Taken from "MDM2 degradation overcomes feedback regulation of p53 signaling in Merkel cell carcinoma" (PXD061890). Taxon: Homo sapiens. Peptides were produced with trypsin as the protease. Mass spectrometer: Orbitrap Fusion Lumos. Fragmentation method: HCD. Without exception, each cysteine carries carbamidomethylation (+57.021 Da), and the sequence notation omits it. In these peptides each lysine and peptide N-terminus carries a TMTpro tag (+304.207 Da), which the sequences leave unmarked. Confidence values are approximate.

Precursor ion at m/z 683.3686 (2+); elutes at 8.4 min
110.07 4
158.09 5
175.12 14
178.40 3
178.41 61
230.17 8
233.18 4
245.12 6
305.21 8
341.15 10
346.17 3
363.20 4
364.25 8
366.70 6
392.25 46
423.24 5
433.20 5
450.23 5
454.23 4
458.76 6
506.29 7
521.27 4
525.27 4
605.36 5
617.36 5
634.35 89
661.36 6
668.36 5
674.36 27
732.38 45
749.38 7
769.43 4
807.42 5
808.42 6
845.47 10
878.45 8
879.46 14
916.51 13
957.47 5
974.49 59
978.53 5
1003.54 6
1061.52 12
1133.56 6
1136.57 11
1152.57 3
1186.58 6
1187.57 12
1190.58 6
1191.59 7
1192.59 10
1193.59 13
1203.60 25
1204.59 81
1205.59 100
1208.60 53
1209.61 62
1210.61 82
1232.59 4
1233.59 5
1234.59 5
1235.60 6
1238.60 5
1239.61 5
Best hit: SPQDLASTSR
How sure: 99%
Other contenders: n/a
Modifications: only the fixed ones
Molecular formula: C50[13C]7H97N15[15N]2O21
Bonds covered: 7 of 9
Protein: Chromobox protein homolog 8 (CBX8, Q9HC52)
Location: 110-119
Taxon: Homo sapiens
Order not fixed by the main ion series: P2-Q3, T8-S9
Annotation: y1 175.12; y3 363.20; y4 450.23; y5 521.27; y6 634.35; y7 749.38; y9 974.49; b1 392.25; b3 617.36; b4 732.38; b5 845.47; b6 916.51; b7 1003.54; y1-NH3 158.09; y2-NH3 245.12; y3-NH3 346.17; y4-NH3 433.20; y9-NH3 957.47; a1 364.25; prec-H2O(2+) 674.36; internal PQD 341.15; internal PQDL 454.23; internal PQDLA 525.27; tag ion 305.21